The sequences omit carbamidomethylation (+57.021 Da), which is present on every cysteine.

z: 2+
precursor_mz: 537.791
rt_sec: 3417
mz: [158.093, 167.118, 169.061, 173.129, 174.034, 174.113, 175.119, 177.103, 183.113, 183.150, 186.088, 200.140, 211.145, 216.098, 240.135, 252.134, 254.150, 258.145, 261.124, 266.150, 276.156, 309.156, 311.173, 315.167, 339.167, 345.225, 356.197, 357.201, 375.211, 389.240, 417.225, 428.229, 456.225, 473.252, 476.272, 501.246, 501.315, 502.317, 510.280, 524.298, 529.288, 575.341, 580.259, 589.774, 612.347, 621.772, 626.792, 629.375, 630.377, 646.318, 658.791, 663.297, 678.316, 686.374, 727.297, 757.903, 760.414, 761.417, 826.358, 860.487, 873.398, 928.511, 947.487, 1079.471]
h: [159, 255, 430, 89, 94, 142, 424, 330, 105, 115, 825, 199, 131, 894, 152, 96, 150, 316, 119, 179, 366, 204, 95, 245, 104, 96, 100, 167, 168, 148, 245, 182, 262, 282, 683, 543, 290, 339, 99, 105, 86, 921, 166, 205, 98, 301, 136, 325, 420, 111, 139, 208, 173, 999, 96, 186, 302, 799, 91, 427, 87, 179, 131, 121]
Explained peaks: y1 +R 175.119, y3 +LG 345.225, y5 +GV 501.315, y6 +Q 629.375, y7 +M 760.414, b2 +TN 216.098, b3 +V 315.167, y1-NH3 158.093, y6-NH3 612.347
Sequence: TNVMQGVLGR
Certainty: confident
Molecular formula: C44H79N15O14S
Calculated mass: 1073.5652 Da
Explained intensity: 17%
Protein match: SAC domain-containing protein (CHLRE_09g388750v5, A0A2K3DDN4)
Location: 409-418
Species: Chlamydomonas reinhardtii
Neutral mass: 1073.567 Da
Order not fixed by the main ion series: T1-N2, G6-V7, L8-G9

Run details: Sample organism: Chlamydomonas reinhardtii. Enzyme: trypsin. Instrument for these spectra: Orbitrap Exploris 480.